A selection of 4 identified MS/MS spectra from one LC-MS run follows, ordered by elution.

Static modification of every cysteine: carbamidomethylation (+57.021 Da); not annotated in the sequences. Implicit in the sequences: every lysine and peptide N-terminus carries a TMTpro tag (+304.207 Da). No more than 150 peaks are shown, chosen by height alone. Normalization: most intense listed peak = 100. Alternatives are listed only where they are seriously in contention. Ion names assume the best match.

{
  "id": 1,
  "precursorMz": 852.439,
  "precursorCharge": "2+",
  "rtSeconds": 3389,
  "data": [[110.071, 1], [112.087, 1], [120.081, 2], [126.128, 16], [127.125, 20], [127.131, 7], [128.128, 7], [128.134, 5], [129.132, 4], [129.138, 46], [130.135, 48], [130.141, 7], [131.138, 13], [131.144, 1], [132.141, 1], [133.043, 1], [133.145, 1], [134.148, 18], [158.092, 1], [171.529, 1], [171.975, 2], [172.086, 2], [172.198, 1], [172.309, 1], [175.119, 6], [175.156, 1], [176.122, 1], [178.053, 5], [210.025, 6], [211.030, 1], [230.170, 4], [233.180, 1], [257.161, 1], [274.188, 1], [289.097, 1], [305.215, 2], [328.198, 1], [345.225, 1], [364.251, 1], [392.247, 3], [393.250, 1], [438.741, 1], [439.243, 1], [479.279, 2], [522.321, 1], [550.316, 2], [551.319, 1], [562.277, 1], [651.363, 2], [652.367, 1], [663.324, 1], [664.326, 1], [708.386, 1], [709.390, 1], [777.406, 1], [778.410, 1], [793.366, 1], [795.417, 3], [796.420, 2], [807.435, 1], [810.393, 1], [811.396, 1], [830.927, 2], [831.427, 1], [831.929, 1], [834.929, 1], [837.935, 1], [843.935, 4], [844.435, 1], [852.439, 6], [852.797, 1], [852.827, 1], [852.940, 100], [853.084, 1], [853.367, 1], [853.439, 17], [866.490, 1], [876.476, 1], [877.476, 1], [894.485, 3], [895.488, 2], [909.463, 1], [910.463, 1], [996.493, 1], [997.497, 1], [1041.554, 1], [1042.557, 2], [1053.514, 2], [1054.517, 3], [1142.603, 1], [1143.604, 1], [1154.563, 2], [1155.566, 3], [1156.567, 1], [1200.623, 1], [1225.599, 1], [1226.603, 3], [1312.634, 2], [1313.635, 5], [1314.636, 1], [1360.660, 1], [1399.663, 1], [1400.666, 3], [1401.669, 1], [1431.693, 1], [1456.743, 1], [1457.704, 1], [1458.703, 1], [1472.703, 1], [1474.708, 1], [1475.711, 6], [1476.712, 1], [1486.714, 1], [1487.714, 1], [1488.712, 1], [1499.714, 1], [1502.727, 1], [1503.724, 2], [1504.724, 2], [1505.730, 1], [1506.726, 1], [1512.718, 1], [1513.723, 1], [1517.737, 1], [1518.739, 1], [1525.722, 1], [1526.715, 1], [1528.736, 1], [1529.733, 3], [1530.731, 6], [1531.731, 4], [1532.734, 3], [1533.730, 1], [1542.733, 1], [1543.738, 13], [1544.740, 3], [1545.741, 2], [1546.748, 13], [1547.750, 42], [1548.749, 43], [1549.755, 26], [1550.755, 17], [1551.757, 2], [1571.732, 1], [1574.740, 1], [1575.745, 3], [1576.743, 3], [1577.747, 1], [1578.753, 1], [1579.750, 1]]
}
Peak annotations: y1 at 175.12 | y2 at 274.19 | y3 at 345.23 | y5 at 562.28 | y6 at 663.32 | y7 at 810.39 | y8 at 909.46 | y9 at 996.49 | y10 at 1053.51 | y11 at 1154.56 | y12 at 1225.60 | y13 at 1312.63 | b1 at 392.25 | b2 at 479.28 | b3 at 550.32 | b4 at 651.36 | b5 at 708.39 | b6 at 795.42 | b7 at 894.49 | b8 at 1041.55 | b9 at 1142.60 | y1-NH3 at 158.09 | y2-NH3 at 257.16 | y3-NH3 at 328.20 | y7-NH3 at 793.37 | b6-H2O at 777.41 | b7-H2O at 876.48 | a1 at 364.25 | a3 at 522.32 | a7 at 866.49 | prec^2+ at 852.44 | internal-GCA at 289.10 | immonium R-NH3 at 112.09 | immonium F at 120.08 | immonium C(cam) at 133.04 | cleaved tag at 305.22 | reporter at 126.13 | reporter at 127.13 | reporter at 127.13 | reporter at 128.13 | reporter at 128.13 | reporter at 129.13 | reporter at 129.14 | reporter at 130.14 | reporter at 130.14 | reporter at 131.14 | reporter at 131.14 | reporter at 132.14 | reporter at 133.15 | reporter at 134.15 | y1 iso1 at 176.12 | b1 iso1 at 393.25 | b3 iso1 at 551.32 | b4 iso1 at 652.37 | y6 iso1 at 664.33 | b5 iso1 at 709.39 | b6-H2O iso1 at 778.41 | b6 iso1 at 796.42 | y7 iso1 at 811.40 | b7-H2O iso1 at 877.48 | b7 iso1 at 895.49 | b8 iso1 at 1042.56
Assignment: SSATGSVFTGCAVR - 99%
Chemical formula: C65[13C]7H119N19[15N]2O24S
Bond coverage: 12 of 13

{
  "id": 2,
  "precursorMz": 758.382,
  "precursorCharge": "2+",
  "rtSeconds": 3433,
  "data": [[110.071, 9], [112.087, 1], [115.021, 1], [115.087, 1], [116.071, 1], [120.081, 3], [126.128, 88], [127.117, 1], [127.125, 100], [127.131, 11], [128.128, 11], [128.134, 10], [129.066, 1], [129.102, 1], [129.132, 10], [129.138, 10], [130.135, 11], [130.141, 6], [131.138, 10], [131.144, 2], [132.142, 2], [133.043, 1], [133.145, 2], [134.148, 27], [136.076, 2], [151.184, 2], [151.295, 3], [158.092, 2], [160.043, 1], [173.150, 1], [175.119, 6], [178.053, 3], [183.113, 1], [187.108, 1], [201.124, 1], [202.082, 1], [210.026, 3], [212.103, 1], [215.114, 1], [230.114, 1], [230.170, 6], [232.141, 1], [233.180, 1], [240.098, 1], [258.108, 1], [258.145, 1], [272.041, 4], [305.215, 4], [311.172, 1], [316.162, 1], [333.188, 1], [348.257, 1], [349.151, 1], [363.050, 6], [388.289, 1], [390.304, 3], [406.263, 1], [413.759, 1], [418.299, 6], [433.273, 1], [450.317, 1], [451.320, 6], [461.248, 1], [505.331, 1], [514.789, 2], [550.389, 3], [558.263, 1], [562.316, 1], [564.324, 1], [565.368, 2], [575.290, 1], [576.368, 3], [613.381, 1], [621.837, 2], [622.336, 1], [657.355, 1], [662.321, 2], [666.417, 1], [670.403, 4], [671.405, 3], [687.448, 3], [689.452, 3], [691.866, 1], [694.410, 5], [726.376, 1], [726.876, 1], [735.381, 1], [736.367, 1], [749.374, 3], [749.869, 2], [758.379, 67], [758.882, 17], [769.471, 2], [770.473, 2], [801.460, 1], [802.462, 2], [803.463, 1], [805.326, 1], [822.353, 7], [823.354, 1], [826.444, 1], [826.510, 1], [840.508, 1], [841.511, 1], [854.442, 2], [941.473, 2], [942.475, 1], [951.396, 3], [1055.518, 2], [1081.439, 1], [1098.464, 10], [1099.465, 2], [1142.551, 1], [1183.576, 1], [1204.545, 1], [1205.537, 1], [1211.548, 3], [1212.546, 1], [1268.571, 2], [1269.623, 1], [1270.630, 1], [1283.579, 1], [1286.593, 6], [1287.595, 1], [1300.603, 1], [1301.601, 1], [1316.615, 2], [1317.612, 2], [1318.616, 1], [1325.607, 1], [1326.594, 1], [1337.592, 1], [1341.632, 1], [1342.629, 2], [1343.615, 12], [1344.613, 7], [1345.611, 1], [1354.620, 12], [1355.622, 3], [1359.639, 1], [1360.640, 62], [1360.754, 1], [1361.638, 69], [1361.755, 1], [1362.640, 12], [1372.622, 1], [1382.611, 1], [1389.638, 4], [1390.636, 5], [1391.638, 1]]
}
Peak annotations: y1 at 175.12 | y2 at 232.14 | y3 at 333.19 | y4 at 461.25 | y5 at 575.29 | y6 at 662.32 | y7 at 822.35 | y8 at 951.40 | y9 at 1098.46 | b1 at 418.30 | b2 at 565.37 | b3 at 694.41 | b4 at 854.44 | b5 at 941.47 | b6 at 1055.52 | b7 at 1183.58 | b9 at 1341.63 | y1-NH3 at 158.09 | y2-NH3 at 215.11 | y3-NH3 at 316.16 | y5-NH3 at 558.26 | y7-NH3 at 805.33 | y9-NH3 at 1081.44 | a1 at 390.30 | a3 at 666.42 | a4 at 826.44 | prec-H2O^2+ at 749.37 | prec^2+ at 758.38 | immonium R-NH3 at 112.09 | immonium F at 120.08 | immonium C(cam) at 133.04 | cleaved tag at 305.22 | reporter at 126.13 | reporter at 127.13 | reporter at 127.13 | reporter at 128.13 | reporter at 128.13 | reporter at 129.13 | reporter at 129.14 | reporter at 130.14 | reporter at 130.14 | reporter at 131.14 | reporter at 131.14 | reporter at 132.14 | reporter at 133.15 | reporter at 134.15 | prec-H2O^2+ iso1 at 749.87 | prec^2+ iso1 at 758.88 | y7 iso1 at 823.35 | b5 iso1 at 942.48 | y9 iso1 at 1099.47
Assignment: LFECSNQTGR - 99%
Chemical formula: C57[13C]7H103N17[15N]2O21S
Bond coverage: 9 of 9

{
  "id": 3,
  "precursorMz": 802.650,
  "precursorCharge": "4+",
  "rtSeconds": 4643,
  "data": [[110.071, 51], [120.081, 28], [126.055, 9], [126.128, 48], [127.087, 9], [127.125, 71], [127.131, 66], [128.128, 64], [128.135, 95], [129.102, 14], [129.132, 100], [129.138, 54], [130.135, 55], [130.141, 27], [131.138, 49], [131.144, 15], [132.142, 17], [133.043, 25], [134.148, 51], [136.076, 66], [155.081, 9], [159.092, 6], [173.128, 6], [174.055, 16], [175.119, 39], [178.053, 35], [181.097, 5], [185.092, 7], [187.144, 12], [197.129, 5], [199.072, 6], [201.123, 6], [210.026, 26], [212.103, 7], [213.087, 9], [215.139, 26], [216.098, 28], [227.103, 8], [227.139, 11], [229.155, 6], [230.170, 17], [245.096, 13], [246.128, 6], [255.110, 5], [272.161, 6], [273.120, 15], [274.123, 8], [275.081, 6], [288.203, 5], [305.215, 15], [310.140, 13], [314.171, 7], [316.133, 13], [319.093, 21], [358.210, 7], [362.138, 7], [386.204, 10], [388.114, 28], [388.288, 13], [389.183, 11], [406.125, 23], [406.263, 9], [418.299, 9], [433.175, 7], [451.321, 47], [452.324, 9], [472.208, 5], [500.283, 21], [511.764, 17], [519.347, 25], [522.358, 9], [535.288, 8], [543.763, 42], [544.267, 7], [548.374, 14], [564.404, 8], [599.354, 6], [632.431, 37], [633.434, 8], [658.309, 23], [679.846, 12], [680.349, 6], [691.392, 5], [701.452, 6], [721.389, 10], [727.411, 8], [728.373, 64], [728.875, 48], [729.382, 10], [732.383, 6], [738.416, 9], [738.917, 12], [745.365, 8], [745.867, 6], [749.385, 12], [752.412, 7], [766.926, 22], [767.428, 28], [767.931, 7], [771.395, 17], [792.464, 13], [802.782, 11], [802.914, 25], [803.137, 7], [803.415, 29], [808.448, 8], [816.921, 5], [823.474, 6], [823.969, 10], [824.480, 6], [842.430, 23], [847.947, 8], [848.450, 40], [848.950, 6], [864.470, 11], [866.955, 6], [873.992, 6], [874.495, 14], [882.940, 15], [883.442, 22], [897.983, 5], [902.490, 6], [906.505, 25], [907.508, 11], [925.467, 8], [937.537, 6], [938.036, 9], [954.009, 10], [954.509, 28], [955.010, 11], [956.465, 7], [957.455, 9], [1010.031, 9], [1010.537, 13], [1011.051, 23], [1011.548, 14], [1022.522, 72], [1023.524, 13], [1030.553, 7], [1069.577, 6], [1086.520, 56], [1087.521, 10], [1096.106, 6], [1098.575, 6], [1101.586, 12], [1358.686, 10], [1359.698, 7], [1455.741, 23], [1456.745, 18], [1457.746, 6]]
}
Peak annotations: y1 at 175.12 | y4 at 500.28 | y5 at 599.35 | y6 at 727.41 | y7 at 864.47 | y9 at 1098.58 | y11 at 1358.69 | y11^2+ at 679.85 | y12 at 1455.74 | y12^2+ at 728.37 | y15^2+ at 882.94 | b1 at 406.26 | b2 at 519.35 | b3 at 632.43 | b4 at 792.46 | b5 at 906.51 | b6 at 1069.58 | y2-NH3 at 273.12 | y3-NH3 at 386.20 | internal-PPD at 310.14 | immonium H at 110.07 | immonium F at 120.08 | immonium C(cam) at 133.04 | immonium Y at 136.08 | cleaved tag at 305.22 | reporter at 126.13 | reporter at 127.13 | reporter at 127.13 | reporter at 128.13 | reporter at 128.14 | reporter at 129.13 | reporter at 129.14 | reporter at 130.14 | reporter at 130.14 | reporter at 131.14 | reporter at 131.14 | reporter at 132.14 | reporter at 134.15 | b3 iso1 at 633.43 | y11^2+ iso1 at 680.35 | y12^2+ iso1 at 728.88 | y12^2+ iso2 at 729.38 | y15^2+ iso1 at 883.44 | b5 iso1 at 907.51 | y11 iso1 at 1359.70 | y12 iso1 at 1456.75 | y12 iso2 at 1457.75
Assignment: TIICNYSETGPPDPPYSFHQVPIDR - 99%
Chemical formula: C138[13C]7H216N34[15N]2O44S
Bond coverage: 15 of 24

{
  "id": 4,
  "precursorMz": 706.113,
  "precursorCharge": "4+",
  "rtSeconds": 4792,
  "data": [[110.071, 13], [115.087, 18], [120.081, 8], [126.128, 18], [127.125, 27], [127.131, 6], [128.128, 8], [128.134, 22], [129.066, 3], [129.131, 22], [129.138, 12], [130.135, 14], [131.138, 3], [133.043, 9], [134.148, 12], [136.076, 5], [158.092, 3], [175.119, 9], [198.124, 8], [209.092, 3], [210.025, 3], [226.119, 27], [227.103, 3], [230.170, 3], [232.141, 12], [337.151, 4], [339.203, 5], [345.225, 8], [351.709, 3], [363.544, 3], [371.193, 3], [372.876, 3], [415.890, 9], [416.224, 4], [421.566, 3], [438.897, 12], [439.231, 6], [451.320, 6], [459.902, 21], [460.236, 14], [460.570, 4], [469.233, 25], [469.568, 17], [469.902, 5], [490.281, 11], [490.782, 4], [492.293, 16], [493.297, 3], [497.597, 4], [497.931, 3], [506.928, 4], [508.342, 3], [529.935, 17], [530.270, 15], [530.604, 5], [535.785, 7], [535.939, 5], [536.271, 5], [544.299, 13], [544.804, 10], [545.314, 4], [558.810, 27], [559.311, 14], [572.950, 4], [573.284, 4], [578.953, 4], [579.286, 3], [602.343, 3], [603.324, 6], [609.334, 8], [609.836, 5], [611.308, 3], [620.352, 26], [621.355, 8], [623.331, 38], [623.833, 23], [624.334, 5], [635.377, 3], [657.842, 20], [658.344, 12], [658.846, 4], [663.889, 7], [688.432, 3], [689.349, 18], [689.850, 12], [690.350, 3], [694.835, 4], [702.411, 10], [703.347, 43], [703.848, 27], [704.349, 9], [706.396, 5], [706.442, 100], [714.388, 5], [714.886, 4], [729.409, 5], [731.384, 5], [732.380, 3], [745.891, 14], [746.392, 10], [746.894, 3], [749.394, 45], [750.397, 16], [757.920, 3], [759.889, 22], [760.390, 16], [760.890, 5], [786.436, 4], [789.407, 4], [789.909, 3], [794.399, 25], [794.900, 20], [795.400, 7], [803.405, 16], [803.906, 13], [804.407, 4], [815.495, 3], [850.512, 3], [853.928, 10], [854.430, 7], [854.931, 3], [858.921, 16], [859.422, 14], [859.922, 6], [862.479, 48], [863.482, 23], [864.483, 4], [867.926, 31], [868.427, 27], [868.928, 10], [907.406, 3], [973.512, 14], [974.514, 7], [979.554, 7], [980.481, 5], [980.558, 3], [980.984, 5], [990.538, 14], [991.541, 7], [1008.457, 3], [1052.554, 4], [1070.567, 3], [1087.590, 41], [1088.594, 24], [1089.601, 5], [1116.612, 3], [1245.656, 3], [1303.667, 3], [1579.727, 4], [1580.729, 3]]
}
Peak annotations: y1 at 175.12 | y2 at 232.14 | y3 at 345.23 | y4 at 492.29 | y5 at 620.35 | y6 at 749.39 | y7 at 862.48 | y8 at 990.54 | y9 at 1087.59 | y9^2+ at 544.30 | y11 at 1303.67 | b4 at 850.51 | b5 at 979.55 | b5^2+ at 490.28 | b6 at 1116.61 | b6^2+ at 558.81 | b6^3+ at 372.88 | b7 at 1245.66 | b7^2+ at 623.33 | b7^3+ at 415.89 | b8^2+ at 703.35 | b8^3+ at 469.23 | b9^2+ at 759.89 | b9^3+ at 506.93 | b10^2+ at 803.41 | b10^3+ at 535.94 | b11^2+ at 867.93 | b11^3+ at 578.95 | b12^3+ at 611.31 | b13^2+ at 980.48 | y1-NH3 at 158.09 | y5-NH3 at 603.32 | y6-H2O at 731.38 | y8-NH3 at 973.51 | y9-NH3 at 1070.57 | y9-NH3^2+ at 535.79 | b8-NH3^2+ at 694.84 | b10-H2O^2+ at 794.40 | b11-H2O^2+ at 858.92 | internal-PQ-CO at 198.12 | internal-EP-H2O at 209.09 | internal-PQ at 226.12 | internal-EP at 227.10 | internal-PQL at 339.20 | internal-QLE at 371.19 | immonium H at 110.07 | immonium F at 120.08 | immonium C(cam) at 133.04 | reporter at 126.13 | reporter at 127.13 | reporter at 127.13 | reporter at 128.13 | reporter at 128.13 | reporter at 129.13 | reporter at 129.14 | reporter at 130.14 | reporter at 131.14 | reporter at 134.15 | b7^3+ iso1 at 416.22 | b8^3+ iso1 at 469.57 | b8^3+ iso2 at 469.90 | b5^2+ iso1 at 490.78 | y4 iso1 at 493.30 | b10^3+ iso1 at 536.27 | y9^2+ iso1 at 544.80 | b6^2+ iso1 at 559.31 | b11^3+ iso1 at 579.29 | y5 iso1 at 621.36 | b7^2+ iso1 at 623.83 | b7^2+ iso2 at 624.33 | b8^2+ iso1 at 703.85 | b8^2+ iso2 at 704.35 | y6 iso1 at 750.40 | b9^2+ iso1 at 760.39 | b9^2+ iso2 at 760.89 | b10-H2O^2+ iso1 at 794.90 | b10-H2O^2+ iso2 at 795.40 | b10^2+ iso1 at 803.91 | b10^2+ iso2 at 804.41 | b11-H2O^2+ iso1 at 859.42 | b11-H2O^2+ iso2 at 859.92 | y7 iso1 at 863.48 | y7 iso2 at 864.48 | b11^2+ iso1 at 868.43 | b11^2+ iso2 at 868.93 | y8-NH3 iso1 at 974.51 | b5 iso1 at 980.56 | b13^2+ iso1 at 980.98 | y8 iso1 at 991.54 | y9 iso1 at 1088.59 | y9 iso2 at 1089.60
Assignment: RFLEEHECLSEPQLEQFLGR - 99%
Chemical formula: C118[13C]7H194N32[15N]2O38S
Bond coverage: 16 of 19

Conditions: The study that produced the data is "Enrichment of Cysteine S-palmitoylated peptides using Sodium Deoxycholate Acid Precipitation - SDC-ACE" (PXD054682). The study's record names Acyrthosiphon pisum and Mus musculus. Carbonate membrane enrichment, NEM blocking of free cysteines, Lys-C/trypsin digestion, TMTpro labelling, SDC acid precipitation, DTT de-palmitoylation and iodoacetamide alkylation, high-pH RP fractionation into 20 fractions; nanoLC C18, Orbitrap Exploris 480, HCD. Conditions of this sample: material: tissue membrane protein fraction (pooled TMT mix of six tissues); tmt channels: kidney, heart, brain, liver, brown adipose tissue, white adipose tissue (2 replicates each), tissue mixture; extract: SDC-ACE enriched de-palmitoylated peptides; method: TMTpro labelling, high pH RP fractionation, Orbitrap Exploris 480, HCD; fraction: high pH fraction 04. Digestion: trypsin. Peptides were fragmented with HCD.